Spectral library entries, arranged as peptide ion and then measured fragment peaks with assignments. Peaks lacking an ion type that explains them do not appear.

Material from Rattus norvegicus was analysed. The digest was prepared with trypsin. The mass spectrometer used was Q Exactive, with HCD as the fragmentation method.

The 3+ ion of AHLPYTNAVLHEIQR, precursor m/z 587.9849
175.119 Th, 16.17 y1
181.109 Th, 14.64 a2
209.104 Th, 100.00 b2
223.156 Th, 6.09 int(HL-CO)
233.129 Th, 14.64 int(PY-CO)
251.151 Th, 7.57 int(HL)
261.124 Th, 8.07 int(PY)
287.135 Th, 4.00 int(TNA)
304.178 Th, 5.91 b3-H2O
322.187 Th, 43.09 b3
341.687 Th, 4.55 y5^2
362.172 Th, 5.93 int(PYT)
416.262 Th, 10.82 y3
545.305 Th, 11.39 y4
547.253 Th, 7.41 int(PYTNA)
682.363 Th, 24.83 y5
720.884 Th, 15.56 y12^2
795.445 Th, 25.63 y6
868.435 Th, 3.93 b8
894.516 Th, 12.70 y7
965.556 Th, 7.98 y8
1079.592 Th, 9.73 y9
1180.645 Th, 12.71 y10
1343.702 Th, 4.18 y11
Probability: 0.99

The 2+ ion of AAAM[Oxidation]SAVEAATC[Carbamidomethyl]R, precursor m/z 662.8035
143.082 Th, 49.05 b2
175.119 Th, 32.83 y1
214.119 Th, 67.50 b3
219.079 Th, 25.00 int(AM[Oxidation])
235.075 Th, 12.43 int(M[Oxidation]S)
306.109 Th, 17.78 int(AM[Oxidation]S)
335.149 Th, 8.97 y2
361.154 Th, 15.66 b4
377.147 Th, 9.45 int(AAM[Oxidation]S)
436.197 Th, 17.00 y3
507.234 Th, 25.18 y4
519.223 Th, 12.45 b6
578.273 Th, 47.61 y5
707.314 Th, 89.05 y6
806.379 Th, 100.00 y7
877.418 Th, 50.92 y8
946.441 Th, 24.42 y9-H2O
964.448 Th, 89.11 y9
Probability: 0.99